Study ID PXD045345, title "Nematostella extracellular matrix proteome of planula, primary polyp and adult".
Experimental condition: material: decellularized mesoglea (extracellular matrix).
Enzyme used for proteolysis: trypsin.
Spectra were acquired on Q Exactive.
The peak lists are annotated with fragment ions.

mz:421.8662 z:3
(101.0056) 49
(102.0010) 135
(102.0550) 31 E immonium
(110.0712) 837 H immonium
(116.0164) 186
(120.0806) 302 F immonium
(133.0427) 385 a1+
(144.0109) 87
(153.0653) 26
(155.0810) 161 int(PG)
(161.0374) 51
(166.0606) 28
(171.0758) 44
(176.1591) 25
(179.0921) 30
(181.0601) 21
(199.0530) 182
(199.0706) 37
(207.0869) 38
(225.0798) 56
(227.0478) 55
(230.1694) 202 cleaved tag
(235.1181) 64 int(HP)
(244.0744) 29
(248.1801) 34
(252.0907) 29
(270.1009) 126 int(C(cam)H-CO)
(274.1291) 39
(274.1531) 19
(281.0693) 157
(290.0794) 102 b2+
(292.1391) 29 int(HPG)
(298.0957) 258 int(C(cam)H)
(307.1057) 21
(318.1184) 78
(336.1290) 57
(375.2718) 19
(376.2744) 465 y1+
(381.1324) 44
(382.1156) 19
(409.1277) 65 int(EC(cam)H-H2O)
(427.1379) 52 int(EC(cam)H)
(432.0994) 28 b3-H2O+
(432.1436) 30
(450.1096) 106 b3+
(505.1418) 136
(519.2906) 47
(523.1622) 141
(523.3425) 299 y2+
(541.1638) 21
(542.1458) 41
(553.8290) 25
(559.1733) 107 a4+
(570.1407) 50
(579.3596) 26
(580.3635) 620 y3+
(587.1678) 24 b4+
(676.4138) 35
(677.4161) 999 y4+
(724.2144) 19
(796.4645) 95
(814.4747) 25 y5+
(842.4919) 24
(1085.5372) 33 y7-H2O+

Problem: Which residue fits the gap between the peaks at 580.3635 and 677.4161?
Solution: The interval measures 97.0526 and matches proline (P), residue mass 97.0528.

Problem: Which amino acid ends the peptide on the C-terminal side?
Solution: Lysine (K).

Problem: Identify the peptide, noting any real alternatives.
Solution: {"C(cam)EC(cam)HPGFK(tmt)": "99%"}